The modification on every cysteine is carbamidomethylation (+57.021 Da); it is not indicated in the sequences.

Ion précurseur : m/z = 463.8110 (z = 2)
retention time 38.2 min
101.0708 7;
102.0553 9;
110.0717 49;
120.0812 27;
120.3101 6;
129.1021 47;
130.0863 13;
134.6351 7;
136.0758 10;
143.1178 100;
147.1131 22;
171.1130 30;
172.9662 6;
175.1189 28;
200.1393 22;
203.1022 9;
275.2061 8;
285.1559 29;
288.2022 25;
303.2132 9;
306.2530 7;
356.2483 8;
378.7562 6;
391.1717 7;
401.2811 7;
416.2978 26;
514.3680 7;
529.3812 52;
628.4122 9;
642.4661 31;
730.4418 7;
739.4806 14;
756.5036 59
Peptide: GLNLLIRK
Reliability: very strong, 99%
Mods: none; Chemical formula: C42H79N13O10; Bond coverage: 6 of 7; Neutral mass: 925.607 Da; Stretches of unproven order: G1-L2
Peak annotations:
101.0708 7 ?;
102.0553 9 ?;
110.0717 49 ?;
120.0812 27 ?;
120.3101 6 ?;
129.1021 47 y1-H2O;
130.0863 13 y1-NH3;
134.6351 7 ?;
136.0758 10 ?;
143.1178 100 a2;
147.1131 22 y1;
171.1130 30 b2;
172.9662 6 ?;
175.1189 28 ?;
200.1393 22 ?;
203.1022 9 ?;
275.2061 8 ?;
285.1559 29 b3;
288.2022 25 ?;
303.2132 9 y2;
306.2530 7 ?;
356.2483 8 ?;
378.7562 6 y6++;
391.1717 7 ?;
401.2811 7 ?;
416.2978 26 y3;
514.3680 7 ?;
529.3812 52 y4;
628.4122 9 ?;
642.4661 31 y5;
730.4418 7 ?;
739.4806 14 y6-NH3;
756.5036 59 y6

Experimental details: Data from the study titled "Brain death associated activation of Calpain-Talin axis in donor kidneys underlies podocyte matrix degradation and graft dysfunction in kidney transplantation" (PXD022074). The analysed material came from Homo sapiens. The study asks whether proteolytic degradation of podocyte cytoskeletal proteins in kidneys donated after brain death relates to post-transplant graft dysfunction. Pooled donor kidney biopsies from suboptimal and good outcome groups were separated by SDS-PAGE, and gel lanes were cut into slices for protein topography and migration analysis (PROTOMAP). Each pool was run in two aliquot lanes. Sample conditions: run type: fraction series; material: kidney cortex biopsy, pooled; fraction: gel slice 06. Digestion was done with trypsin. Instrument: Q Exactive HF.